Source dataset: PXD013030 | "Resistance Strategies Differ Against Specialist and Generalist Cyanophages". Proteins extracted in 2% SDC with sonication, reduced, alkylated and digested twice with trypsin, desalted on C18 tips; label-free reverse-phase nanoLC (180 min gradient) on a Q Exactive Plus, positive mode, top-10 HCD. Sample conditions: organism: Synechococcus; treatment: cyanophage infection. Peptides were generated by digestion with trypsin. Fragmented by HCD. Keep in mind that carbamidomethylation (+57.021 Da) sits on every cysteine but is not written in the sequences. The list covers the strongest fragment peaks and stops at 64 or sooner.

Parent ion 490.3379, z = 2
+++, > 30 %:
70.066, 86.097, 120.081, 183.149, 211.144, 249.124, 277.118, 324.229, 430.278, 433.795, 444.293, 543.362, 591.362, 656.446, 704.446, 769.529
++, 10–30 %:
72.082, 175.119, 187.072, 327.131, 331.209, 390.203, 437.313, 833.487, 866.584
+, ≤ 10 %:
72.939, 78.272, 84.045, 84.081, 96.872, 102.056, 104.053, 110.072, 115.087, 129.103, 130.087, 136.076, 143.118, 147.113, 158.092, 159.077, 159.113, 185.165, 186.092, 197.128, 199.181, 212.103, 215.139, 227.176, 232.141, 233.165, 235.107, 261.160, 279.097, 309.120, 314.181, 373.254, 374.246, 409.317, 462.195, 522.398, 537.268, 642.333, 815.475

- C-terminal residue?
  Arginine (R)

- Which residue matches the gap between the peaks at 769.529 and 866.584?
  The step is 97.055; proline (P) has residue mass 97.053 and matches it.

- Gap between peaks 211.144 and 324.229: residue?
  The peaks are 113.085 apart, matching leucine or isoleucine (L/I) with residue mass 113.084.

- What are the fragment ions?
  * 70.066 = imm P
* 72.082 = imm V
* 86.097 = imm L/I
* 158.092 = y1-NH3
* 175.119 = y1
* 183.149 = a2
* 199.181 = int. LL-CO
* 211.144 = b2
* 227.176 = int. LL
* 324.229 = b3
* 373.254 = y3
* 409.317 = a4
* 430.278 = y4
* 433.795 = y8++
* 437.313 = b4
* 543.362 = y5
* 656.446 = y6
* 769.529 = y7
* 866.584 = y8

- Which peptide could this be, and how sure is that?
    LPLLLGVVR (prob. 0.99)
Probable co-eluting peptide: FELFIVGR/2 at m/z 490.78, with y2 232.141, b2 277.118, y3 331.209, b3 390.203, y4 444.293, b4 537.268, y5 591.362, y6 704.446, y7 833.487